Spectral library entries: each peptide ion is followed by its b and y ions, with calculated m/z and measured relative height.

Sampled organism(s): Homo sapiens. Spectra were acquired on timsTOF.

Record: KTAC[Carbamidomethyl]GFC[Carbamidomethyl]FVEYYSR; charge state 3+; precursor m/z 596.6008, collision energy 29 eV
<pre>
'294.642','64' "y4++";
'333.157','47' "b6++";
'413.173','100' "b7++";
'425.214','37' "y3";
'461.218','33' "b4";
'518.239','58' "b5";
'588.278','75' "y4";
'635.782','37' "y9++";
'664.292','50' "y10++";
'665.308','85' "b6";
'717.320','77' "y5";
'807.342','48' "b13++";
'816.389','52' "y6";
'825.338','65' "b7";
'963.457','31' "y7";
'972.407','60' "b8";
'1071.475','8' "b9"
</pre>

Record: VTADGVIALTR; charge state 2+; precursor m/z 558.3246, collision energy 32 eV
<pre>
'272.160','34' "b3";
'276.167','64' "y2";
'387.187','70' "b4";
'389.251','42' "y3";
'444.209','48' "b5";
'573.372','53' "y5";
'656.361','52' "b7";
'672.440','53' "y6";
'729.462','72' "y7";
'844.489','21' "y8";
'915.526','48' "y9";
'1016.573','100' "y10"
</pre>

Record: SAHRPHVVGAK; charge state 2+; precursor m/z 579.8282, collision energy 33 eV
<pre>
'296.135','69' "b3";
'374.240','43' "y4";
'452.236','51' "b4";
'473.308','34' "y5";
'549.289','100' "b5";
'686.348','47' "b6";
'707.420','59' "y7";
'785.417','20' "b7";
'863.521','48' "y8";
'884.485','29' "b8";
'941.506','31' "b9";
'1000.580','44' "y9";
'1012.544','16' "b10"
</pre>

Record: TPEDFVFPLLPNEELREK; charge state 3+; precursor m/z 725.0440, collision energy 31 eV
<pre>
'328.150','71' "b3";
'443.177','54' "b4";
'507.764','85' "y8++";
'564.306','74' "y9++";
'669.375','66' "y11++";
'689.314','28' "b6";
'792.443','77' "y13++";
'803.426','62' "y6";
'836.383','39' "b7";
'865.977','75' "y14++";
'923.491','20' "y15++";
'949.488','55' "b16++";
'988.012','100' "y16++";
'1014.521','35' "y8";
'1046.519','33' "b9";
'1127.605','12' "y9";
'1337.742','53' "y11"
</pre>

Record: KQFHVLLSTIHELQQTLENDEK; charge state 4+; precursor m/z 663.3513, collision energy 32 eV
<pre>
'276.155','47' "y2";
'377.224','98' "b6++";
'404.229','58' "b3";
'505.225','74' "y4";
'541.288','35' "b4";
'584.348','100' "b10++";
'634.268','48' "y5";
'640.357','82' "b5";
'717.399','61' "b12++";
'747.352','15' "y6";
'773.941','33' "b13++";
'837.970','50' "b14++";
'848.400','22' "y7";
'849.421','66' "y14++";
'892.937','65' "y15++";
'1104.517','8' "y9";
'1167.688','34' "b10"
</pre>

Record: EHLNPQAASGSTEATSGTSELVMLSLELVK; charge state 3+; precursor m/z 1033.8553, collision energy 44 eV
<pre>
'359.265','63' "y3";
'494.236','56' "b4";
'688.424','68' "y6";
'697.321','19' "b14++";
'719.347','70' "b6";
'731.415','39' "y13++";
'853.966','56' "y16++";
'861.421','60' "b8";
'870.395','100' "b18++";
'932.549','18' "y8";
'1273.744','49' "y11"
</pre>

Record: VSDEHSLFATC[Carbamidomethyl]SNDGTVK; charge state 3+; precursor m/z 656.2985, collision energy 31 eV
<pre>
'404.250','89' "y4";
'431.177','87' "b4";
'491.219','100' "y9++";
'633.320','54' "y6";
'655.268','55' "b6";
'720.352','60' "y7";
'768.352','52' "b7";
'880.383','48' "y8";
'890.894','66' "y16++";
'915.421','83' "b8";
'934.410','71' "y17++";
'981.431','60' "y9";
'986.458','31' "b9";
'1087.505','88' "b10"
</pre>

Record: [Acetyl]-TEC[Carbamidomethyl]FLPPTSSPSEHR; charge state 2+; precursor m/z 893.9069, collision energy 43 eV
<pre>
'433.139','47' "b3";
'580.207','12' "b4";
'693.291','31' "b5";
'712.337','72' "y6";
'887.397','100' "b7";
'900.417','30' "y8";
'997.470','52' "y9";
'1094.522','57' "y10"
</pre>

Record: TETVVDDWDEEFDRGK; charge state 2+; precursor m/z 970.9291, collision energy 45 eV
<pre>
'231.098','95' "b2";
'332.145','100' "b3";
'431.214','43' "b4";
'622.331','44' "y5";
'645.309','49' "b6";
'995.443','49' "y8";
'1319.527','43' "b11";
'1411.576','50' "y11";
'1510.645','58' "y12"
</pre>

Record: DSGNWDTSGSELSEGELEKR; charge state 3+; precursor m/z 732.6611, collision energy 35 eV
<pre>
'374.131','29' "b4";
'432.257','36' "y3";
'560.210','60' "b5";
'667.333','37' "y12++";
'710.849','100' "y13++";
'731.405','87' "y6";
'761.373','51' "y14++";
'818.887','39' "y15++";
'860.447','24' "y7";
'911.926','40' "y16++";
'947.479','32' "y8"
</pre>

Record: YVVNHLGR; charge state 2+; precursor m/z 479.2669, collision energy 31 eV
<pre>
'232.140','15' "y2";
'263.139','24' "b2";
'345.224','31' "y3";
'482.283','43' "y4";
'596.326','56' "y5";
'695.395','100' "y6";
'794.463','24' "y7"
</pre>

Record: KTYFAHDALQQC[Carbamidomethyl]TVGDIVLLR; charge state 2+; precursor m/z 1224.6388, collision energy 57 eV
<pre>
'288.203','62' "y2";
'401.287','89' "y3";
'500.355','69' "y4";
'613.440','46' "y5";
'748.378','69' "b6";
'785.488','100' "y7";
'863.405','62' "b7";
'934.442','74' "b8";
'1047.526','49' "b9";
'1175.584','74' "b10"
</pre>

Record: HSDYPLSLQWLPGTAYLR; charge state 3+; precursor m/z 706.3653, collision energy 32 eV
<pre>
'521.254','71' "b9++";
'670.835','70' "b11++";
'713.325','65' "b6";
'759.427','74' "y13++";
'777.425','100' "y7";
'913.441','78' "b8";
'1041.500','97' "b9"
</pre>